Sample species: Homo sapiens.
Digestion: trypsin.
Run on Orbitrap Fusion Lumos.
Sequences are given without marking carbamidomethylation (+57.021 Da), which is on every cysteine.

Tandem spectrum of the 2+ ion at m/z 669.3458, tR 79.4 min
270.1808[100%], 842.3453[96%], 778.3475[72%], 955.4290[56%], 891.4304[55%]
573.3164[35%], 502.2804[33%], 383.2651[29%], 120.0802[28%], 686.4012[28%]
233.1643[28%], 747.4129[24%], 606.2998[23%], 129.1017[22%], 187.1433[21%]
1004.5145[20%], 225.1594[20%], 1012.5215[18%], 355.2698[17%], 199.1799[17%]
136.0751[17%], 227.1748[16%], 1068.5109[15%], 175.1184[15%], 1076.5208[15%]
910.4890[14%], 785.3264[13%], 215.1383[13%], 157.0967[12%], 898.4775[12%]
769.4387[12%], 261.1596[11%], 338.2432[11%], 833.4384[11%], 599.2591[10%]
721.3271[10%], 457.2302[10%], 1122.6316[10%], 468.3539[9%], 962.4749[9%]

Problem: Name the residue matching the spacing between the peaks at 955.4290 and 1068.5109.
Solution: A difference of 113.0819 is observed; it matches leucine or isoleucine (L/I), residue mass 113.0841.

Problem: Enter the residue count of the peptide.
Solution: It has 12 residues.

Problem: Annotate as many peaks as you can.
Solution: {"270.1808": "b(3)", "842.3453": "y(7)", "778.3475": "y(7)-64", "955.4290": "y(8)", "891.4304": "y(8)-64", "383.2651": "b(4)", "606.2998": "y(5)-64", "129.1017": "a(2)", "1004.5145": "y(9)-64", "355.2698": "a(4)", "136.0751": "Imm-Y", "1068.5109": "y(9)", "175.1184": "y(1)", "785.3264": "y(6)", "157.0967": "b(2)", "599.2591": "y(4)", "721.3271": "y(6)-64"}

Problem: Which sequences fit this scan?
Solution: GVLLLGDAYNM[+15.9949]R
Est. probability: 99%